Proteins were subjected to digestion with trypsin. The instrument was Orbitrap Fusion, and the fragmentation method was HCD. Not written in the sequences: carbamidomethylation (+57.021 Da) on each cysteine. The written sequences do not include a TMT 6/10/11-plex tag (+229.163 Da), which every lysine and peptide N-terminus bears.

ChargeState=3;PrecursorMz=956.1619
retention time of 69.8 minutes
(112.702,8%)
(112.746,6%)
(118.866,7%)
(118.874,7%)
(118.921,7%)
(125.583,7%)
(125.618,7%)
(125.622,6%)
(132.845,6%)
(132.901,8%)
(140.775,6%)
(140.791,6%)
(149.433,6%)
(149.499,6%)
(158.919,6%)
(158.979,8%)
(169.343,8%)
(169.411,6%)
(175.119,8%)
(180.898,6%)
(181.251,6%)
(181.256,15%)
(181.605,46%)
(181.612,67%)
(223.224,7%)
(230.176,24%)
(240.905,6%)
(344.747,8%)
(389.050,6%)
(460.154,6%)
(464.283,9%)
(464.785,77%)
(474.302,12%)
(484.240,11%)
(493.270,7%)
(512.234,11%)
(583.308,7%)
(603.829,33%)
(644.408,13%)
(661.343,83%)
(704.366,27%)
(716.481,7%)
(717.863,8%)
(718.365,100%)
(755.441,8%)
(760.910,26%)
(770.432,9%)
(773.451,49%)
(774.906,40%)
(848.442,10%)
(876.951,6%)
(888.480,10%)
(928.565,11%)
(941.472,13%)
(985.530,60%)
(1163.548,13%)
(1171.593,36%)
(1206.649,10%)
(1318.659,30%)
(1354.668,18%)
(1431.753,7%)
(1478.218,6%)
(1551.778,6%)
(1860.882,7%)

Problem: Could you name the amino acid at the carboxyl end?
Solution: Arginine, i.e. R.

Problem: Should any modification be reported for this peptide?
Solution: Modifications to report: none.

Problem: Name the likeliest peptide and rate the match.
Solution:
  EKPDYDDNLFGEPDEGIVISR	near certain, 99%

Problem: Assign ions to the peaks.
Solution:
  175.119 y_1
  474.302 y_4
  644.408 y_6
  773.451 y_7
  888.480 y_8
  985.530 y_9
  493.270 y_9++
  1171.593 y_11
  1318.659 y_12
  1431.753 y_13
  716.481 b_2
  928.565 b_4
  464.785 b_4++
  1206.649 b_6
  603.829 b_6++
  661.343 b_7++
  718.365 b_8++
  774.906 b_9++
  848.442 b_10++
  876.951 b_11++
  941.472 b_12++
  755.441 y_7-H2O
  512.234 internal-PDEGI

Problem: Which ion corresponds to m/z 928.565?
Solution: The ion observed at m/z 928.565 is b_4. It represents the first 4 residues (EKPD), charge 1+.